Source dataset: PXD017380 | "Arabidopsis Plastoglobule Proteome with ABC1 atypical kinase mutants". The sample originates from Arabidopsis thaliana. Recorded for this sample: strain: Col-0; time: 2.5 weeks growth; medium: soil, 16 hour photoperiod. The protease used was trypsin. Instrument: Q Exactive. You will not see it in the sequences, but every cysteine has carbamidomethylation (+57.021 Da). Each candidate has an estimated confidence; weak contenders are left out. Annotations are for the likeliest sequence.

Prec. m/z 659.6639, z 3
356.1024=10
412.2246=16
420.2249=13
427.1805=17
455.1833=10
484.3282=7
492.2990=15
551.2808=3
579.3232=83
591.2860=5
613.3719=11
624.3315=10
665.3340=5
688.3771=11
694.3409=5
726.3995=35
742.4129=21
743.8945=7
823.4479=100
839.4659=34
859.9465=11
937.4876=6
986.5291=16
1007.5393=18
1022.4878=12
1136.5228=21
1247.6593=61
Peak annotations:
| m/z | ion |
|---|---|
| 492.2990 | y4+ |
| 579.3232 | y5+ |
| 726.3995 | y6+ |
| 823.4479 | y7+ |
| 412.2246 | y7++ |
| 937.4876 | y8+ |
| 1247.6593 | y11+ |
| 624.3315 | y11++ |
| 688.3771 | y12++ |
| 859.9465 | y15++ |
| 743.8945 | y13-H2O++ |
| 356.1024 | b3-H2O+ |
| 455.1833 | b4-H2O+ |
| 1022.4878 | b9-H2O+ |
| 1136.5228 | b10-H2O+ |
Assignment: EEDVEKPVNNPFSFLGR
How sure: 0.99
Could also be: none
PTMs: none; Cleavages seen: 8 of 16; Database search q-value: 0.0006; Observed mass: 1975.970 Da